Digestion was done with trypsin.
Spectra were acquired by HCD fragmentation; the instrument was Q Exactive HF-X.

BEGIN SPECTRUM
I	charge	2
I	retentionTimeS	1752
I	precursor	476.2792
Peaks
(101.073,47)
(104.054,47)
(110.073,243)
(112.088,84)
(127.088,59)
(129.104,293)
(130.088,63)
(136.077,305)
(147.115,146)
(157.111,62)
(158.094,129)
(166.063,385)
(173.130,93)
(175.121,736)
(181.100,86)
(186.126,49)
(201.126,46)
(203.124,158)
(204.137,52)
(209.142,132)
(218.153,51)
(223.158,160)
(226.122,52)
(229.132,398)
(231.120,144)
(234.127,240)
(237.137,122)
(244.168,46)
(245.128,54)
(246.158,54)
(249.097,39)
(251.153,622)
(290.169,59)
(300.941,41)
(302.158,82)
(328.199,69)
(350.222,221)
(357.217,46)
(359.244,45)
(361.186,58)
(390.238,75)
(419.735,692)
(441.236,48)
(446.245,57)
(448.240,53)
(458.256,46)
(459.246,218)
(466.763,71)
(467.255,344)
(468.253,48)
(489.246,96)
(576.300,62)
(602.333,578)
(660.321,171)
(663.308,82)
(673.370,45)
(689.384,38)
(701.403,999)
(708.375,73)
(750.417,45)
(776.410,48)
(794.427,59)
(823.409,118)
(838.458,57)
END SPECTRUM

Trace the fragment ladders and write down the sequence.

Neutral mass 950.544 Da (precursor m/z 476.2792, 2+).

y ions, from the C-terminus, starting at water plus a proton (19.018):
y1 175.121: +156.103 = R
y 361.186: +186.065 = possibly W, or A + D, or E + G
y 489.246: +128.060 = Q
y 602.333: +113.087 = L/I
y 701.403: +99.070 = V
y 838.458: +137.055 = H
Between the last y ion and the whole peptide (MH+): 113.09 = L/I

Series: b; read from: N-terminus; start: a proton (1.007):
b2 251.153: +250.146 = possibly H + L/I
b3 350.222: +99.069 = V

The steps fix LHVLQ<gap 186.065>R, where a mass stands for residues that they leave open. Any L could be I.

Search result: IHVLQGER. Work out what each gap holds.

The gap of 186.065 is GE, calculated 186.064.
Calculated mass 950.530 Da; observed 950.544 Da.

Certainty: 99%
Labelled peaks: y1 (175.12), y3 (361.19), y4 (489.25), y4^2 (245.13), y5 (602.33), y6 (701.40), y7 (838.46), y7^2 (419.74), b2 (251.15), b3 (350.22), y1-H2O (157.11), y1-NH3 (158.09), a2 (223.16), int HV-CO (209.14), int HV (237.14), immonium Q (101.07), immonium H (110.07), immonium R-NH3 (112.09)